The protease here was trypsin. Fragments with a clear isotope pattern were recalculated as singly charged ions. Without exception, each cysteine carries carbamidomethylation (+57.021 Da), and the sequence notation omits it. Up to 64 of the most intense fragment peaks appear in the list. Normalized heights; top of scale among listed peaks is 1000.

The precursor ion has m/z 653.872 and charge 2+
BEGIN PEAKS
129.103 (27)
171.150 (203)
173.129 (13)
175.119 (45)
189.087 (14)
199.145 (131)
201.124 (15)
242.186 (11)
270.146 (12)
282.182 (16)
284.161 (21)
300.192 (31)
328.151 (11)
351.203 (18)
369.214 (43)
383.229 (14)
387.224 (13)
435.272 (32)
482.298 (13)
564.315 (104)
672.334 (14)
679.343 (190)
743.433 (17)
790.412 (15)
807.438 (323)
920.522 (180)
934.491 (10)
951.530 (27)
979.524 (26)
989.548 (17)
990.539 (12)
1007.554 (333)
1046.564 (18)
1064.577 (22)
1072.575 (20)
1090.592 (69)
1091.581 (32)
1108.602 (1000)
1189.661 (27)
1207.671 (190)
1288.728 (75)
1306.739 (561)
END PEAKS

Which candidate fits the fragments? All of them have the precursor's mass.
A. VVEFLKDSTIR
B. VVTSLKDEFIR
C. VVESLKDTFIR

B - VVTSLKDEFIR. Matching the b and y ions to the spectrum gives 4 for A, 13 for B and 5 for C.

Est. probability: 99%
Fragment ions: 175.119 is y1 | 435.272 is y3 | 564.315 is y4 | 679.343 is y5 | 807.438 is y6 | 920.522 is y7 | 1007.554 is y8 | 1108.602 is y9 | 1207.671 is y10 | 199.145 is b2 | 300.192 is b3 | 387.224 is b4 | 743.433 is b7 | 790.412 is y6-NH3 | 989.548 is y8-H2O | 1090.592 is y9-H2O | 1091.581 is y9-NH3 | 1189.661 is y10-H2O | 282.182 is b3-H2O | 369.214 is b4-H2O | 482.298 is b5-H2O | 171.150 is a2 | 1306.739 is p | 173.129 is internal-VT-CO | 189.087 is internal-TS | 201.124 is internal-VT | 242.186 is internal-LK